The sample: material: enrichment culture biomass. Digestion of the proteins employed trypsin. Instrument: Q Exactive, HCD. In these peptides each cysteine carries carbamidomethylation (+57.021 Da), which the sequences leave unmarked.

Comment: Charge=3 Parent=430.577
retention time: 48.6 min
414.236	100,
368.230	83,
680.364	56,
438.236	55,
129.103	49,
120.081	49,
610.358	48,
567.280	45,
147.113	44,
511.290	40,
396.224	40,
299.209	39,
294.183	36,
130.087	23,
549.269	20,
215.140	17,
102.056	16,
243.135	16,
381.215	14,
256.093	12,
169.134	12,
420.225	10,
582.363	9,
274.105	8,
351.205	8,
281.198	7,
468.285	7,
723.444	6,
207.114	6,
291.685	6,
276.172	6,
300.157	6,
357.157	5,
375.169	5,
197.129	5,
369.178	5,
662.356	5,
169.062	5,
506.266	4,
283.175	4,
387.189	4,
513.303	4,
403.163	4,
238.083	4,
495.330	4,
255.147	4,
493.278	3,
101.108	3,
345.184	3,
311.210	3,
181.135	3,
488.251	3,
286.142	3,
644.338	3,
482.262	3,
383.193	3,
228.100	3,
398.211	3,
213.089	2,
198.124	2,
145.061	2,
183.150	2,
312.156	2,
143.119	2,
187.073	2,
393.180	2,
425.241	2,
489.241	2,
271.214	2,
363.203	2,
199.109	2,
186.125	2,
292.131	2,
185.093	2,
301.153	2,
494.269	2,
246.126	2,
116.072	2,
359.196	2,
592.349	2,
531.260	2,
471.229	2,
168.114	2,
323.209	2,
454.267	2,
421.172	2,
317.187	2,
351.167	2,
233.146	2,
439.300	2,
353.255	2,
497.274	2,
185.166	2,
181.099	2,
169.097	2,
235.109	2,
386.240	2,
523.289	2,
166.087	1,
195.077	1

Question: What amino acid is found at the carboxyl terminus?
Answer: Residue: lysine (K).

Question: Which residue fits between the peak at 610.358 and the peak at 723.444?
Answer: The gap equals 113.086 and corresponds to leucine or isoleucine (L/I), which has a residue mass of 113.084.

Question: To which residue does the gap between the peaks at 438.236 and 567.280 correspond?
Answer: Delta = 129.044; match: glutamate (E) (residue mass 129.043).

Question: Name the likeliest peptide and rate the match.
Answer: KGIDPVLEGSFK
Assignment confidence: 99%

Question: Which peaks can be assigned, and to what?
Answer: 147.113 [y1], 294.183 [y2], 381.215 [y3], 438.236 [y4], 567.280 [y5], 680.364 [y6], 186.125 [b2], 299.209 [b3], 414.236 [b4], 511.290 [b5], 610.358 [b6], 723.444 [b7], 129.103 [y1-H2O], 130.087 [y1-NH3], 276.172 [y2-H2O], 363.203 [y3-H2O], 420.225 [y4-H2O], 549.269 [y5-H2O], 662.356 [y6-H2O], 168.114 [b2-H2O], 169.097 [b2-NH3], 281.198 [b3-H2O], 396.224 [b4-H2O], 199.109 [b4-NH3^2], 493.278 [b5-H2O], 592.349 [b6-H2O], 101.108 [a1], 271.214 [a3], 386.240 [a4], 582.363 [a6], 145.061 [internal-GS], 169.062 [internal-EG-H2O], 169.134 [internal-PV-CO], 185.093 [internal-DP-CO], 187.073 [internal-EG], 197.129 [internal-PV], 207.114 [internal-SF-CO], 213.089 [internal-DP], 215.140 [internal-LE-CO], 235.109 [internal-SF], 243.135 [internal-LE], 256.093 [internal-EGS-H2O], 274.105 [internal-EGS], 286.142 [internal-GID], 292.131 [internal-GSF], 300.157 [internal-LEG], 312.156 [internal-DPV], 383.193 [internal-GIDP], 387.189 [internal-LEGS], 421.172 [internal-EGSF], 425.241 [internal-IDPV], 102.056 [immonium E], 120.081 [immonium F]

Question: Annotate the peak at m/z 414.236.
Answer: m/z 414.236 is assigned as b4, that is, the first 4 residues (KGID), charge 1+.

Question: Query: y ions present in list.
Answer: y1, y2, y3, y4, y5 and y6.